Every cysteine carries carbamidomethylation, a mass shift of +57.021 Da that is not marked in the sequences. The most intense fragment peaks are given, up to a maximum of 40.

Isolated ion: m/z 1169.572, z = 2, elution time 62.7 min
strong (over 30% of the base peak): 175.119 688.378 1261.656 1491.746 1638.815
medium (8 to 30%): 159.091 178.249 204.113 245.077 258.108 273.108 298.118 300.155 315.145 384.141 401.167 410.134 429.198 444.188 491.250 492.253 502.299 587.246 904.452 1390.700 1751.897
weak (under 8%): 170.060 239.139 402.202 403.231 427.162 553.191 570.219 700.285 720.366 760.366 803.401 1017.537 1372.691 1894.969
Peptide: not identified
Neutral mass: 2337.129 Da

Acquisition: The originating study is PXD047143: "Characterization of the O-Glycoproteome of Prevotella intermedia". The sample is from Prevotella intermedia ATCC 25611 = DSM 20706. Sample details: strain: ATCC 25611. Proteolysis: trypsin. The data come from Orbitrap Fusion Lumos.